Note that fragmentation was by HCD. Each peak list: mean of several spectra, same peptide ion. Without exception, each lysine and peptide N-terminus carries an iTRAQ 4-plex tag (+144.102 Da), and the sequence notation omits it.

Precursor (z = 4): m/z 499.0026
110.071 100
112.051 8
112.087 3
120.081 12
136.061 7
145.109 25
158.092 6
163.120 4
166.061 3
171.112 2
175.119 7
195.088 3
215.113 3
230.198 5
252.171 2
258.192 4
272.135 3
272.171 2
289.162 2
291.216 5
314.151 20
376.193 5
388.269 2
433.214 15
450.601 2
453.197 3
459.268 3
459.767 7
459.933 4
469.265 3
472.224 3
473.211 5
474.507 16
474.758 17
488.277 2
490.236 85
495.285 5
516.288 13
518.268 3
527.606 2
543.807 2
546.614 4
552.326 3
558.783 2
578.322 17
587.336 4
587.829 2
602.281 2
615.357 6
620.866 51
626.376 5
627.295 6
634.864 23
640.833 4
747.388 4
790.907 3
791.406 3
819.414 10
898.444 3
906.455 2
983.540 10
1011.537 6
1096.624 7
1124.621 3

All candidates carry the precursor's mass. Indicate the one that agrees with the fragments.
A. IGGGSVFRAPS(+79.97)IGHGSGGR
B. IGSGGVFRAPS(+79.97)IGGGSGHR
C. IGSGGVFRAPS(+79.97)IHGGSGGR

C.

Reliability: 99%
Ion assignments:
- Imm-H, 110.071
- Imm-R-NH3, 112.087
- Imm-F, 120.081
- intact tag, 145.109
- y1-NH3, 158.092
- y1, 175.119
- int HG, 195.088
- y2-NH3, 215.113
- a1, 230.198
- b1, 258.192
- y3-NH3, 272.135
- y3, 289.162
- y7++, 314.151
- y4, 376.193
- y5, 433.214
- b4, 459.268
- b8++, 459.767
- y6-H2O, 472.224
- y6-NH3, 473.211
- prec-H3PO4++++, 474.507
- prec-H3PO4++++ isotope, 474.758
- y6, 490.236
- b9++, 495.285
- b5, 516.288
- b10++, 543.807
- b11-H3PO4++, 578.322
- b6, 615.357
- y7, 627.295
- b12-H3PO4++, 634.864
- y13-H3PO4++, 640.833
- y16-H3PO4++, 747.388
- y17-H3PO4++, 790.907
- y17-H3PO4++ isotope, 791.406
- y18-H3PO4++, 819.414
- y10-H3PO4, 906.455